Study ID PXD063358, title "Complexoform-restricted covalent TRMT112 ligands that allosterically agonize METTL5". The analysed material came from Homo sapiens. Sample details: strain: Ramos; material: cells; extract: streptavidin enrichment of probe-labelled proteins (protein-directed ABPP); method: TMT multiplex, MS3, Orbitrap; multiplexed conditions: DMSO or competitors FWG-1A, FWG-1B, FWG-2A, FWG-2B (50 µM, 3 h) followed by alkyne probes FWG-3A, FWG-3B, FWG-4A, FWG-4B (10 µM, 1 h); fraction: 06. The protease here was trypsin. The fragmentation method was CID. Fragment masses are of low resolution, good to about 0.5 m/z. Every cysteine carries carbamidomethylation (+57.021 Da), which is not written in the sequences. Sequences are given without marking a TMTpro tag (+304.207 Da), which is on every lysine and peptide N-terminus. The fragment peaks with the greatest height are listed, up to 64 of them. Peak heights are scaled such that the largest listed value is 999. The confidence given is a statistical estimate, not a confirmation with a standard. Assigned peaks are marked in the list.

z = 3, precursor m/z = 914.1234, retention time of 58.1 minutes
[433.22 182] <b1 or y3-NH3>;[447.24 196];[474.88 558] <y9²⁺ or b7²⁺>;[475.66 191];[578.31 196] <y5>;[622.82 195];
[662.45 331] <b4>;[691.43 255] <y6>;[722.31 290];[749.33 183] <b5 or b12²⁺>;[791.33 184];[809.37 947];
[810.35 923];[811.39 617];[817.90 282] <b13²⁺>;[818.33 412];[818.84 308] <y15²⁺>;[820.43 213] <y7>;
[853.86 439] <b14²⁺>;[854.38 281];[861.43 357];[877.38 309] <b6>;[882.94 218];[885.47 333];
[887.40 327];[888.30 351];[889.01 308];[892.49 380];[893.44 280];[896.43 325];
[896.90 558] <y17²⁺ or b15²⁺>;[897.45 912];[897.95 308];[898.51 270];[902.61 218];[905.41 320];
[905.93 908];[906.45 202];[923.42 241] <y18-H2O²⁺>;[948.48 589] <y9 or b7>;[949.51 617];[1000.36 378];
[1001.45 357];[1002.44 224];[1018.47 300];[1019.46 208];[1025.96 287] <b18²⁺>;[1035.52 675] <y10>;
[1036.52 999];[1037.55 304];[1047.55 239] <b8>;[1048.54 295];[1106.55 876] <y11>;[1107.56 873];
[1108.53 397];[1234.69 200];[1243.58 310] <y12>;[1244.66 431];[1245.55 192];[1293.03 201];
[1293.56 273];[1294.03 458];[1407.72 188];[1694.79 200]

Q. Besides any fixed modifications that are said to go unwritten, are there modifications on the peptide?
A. Negative.

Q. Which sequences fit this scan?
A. QASASQAVGETYHASGAELAGFQR
How sure: firm

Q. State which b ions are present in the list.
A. b4, b6, b8, b13, b14 and b18.

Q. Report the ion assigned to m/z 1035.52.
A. The peak at m/z 1035.52 comes from y10, that is, the last 10 residues (SGAELAGFQR), charge 1+.

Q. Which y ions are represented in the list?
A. y5, y6, y7, y10, y11, y12 and y15.